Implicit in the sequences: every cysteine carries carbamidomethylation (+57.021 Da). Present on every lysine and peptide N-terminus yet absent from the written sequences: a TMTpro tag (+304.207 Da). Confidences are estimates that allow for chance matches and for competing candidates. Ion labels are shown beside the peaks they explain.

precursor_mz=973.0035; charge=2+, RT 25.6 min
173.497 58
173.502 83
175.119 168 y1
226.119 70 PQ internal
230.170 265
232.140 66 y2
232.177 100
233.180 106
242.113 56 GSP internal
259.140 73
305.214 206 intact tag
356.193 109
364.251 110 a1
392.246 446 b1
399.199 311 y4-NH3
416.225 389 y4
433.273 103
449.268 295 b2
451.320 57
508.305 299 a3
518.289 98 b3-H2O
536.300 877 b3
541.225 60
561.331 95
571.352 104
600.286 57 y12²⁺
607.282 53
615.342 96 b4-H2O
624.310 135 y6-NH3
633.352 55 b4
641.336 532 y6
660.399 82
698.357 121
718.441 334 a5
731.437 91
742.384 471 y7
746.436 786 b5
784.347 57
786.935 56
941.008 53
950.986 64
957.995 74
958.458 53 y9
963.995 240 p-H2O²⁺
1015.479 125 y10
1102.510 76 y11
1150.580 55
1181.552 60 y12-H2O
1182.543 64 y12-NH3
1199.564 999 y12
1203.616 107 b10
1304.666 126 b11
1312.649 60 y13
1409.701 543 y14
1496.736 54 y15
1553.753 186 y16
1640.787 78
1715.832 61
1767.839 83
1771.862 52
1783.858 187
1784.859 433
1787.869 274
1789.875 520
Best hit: SGSPLPSGSETPQPSGR
ID confidence: near certain
Theoretical neutral mass: 1943.9873 Da; Precursor error: +2.6 ppm; Explained intensity: 70%; Bond coverage: 13 of 16; Organism: Rattus norvegicus; Precursor neutral mass: 1943.992 Da

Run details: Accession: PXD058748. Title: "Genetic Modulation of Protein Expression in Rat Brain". Sample organism: Rattus norvegicus. Sample conditions: material: whole brain. The protease here was trypsin. Setup: Orbitrap Fusion, HCD.